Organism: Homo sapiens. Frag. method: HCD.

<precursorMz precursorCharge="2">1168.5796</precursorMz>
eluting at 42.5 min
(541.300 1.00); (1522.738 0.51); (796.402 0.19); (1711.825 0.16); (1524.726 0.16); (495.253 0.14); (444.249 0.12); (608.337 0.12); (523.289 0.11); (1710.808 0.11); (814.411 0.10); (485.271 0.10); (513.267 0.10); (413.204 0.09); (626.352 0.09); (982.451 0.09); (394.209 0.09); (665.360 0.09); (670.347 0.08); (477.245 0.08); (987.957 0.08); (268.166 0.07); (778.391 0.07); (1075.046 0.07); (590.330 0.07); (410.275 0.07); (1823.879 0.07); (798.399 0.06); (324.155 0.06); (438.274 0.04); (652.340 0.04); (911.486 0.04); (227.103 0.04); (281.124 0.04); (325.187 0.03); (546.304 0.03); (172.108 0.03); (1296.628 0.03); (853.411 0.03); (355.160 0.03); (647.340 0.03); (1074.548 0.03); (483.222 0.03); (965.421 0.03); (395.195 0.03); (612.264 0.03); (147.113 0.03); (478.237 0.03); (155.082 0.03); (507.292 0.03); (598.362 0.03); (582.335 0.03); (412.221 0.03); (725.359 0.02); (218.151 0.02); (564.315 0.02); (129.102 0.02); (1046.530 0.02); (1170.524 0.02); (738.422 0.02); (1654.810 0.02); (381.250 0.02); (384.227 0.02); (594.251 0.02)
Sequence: TSGPGLLGMPEQQELQEPPEAK [secure]
Molecular formula: C100H162N26O36S | Calculated mass: 2335.1366 Da | Explained intensity: 75% | Cleavages seen: 12 of 21 | Protein's organism: Homo sapiens | Order taken from the database: T1-S2, G3-L6, G8-M9, P10-Q13, P19-E20
Marked peaks: 129.102: y1-H2O, 147.113: y1, 155.082: internal GP, 218.151: y2, 227.103: internal PE, 268.166: internal PGL, 324.155: internal EPP, 325.187: internal GPGL, 355.160: internal PEQ, 381.250: internal PGLL, 395.195: internal PPEA, 438.274: internal PGLLG, 444.249: y4, 483.222: internal PEQQ, 485.271: a6, 495.253: b6-H2O, 513.267: b6, 523.289: y5-H2O, 541.300: y5, 608.337: b7-H2O, 612.264: internal PEQQE, 626.352: b7, 652.340: y6-H2O, 665.360: b8-H2O, 670.347: y6, 796.402: b9-H2O, 798.399: y7, 814.411: b9, 911.486: y8, 1074.548: y20^2, 1075.046: y20^2 isotope, 1296.628: b13, 1522.738: y13, 1710.808: y15, 1711.825: y15 isotope, 1823.879: y16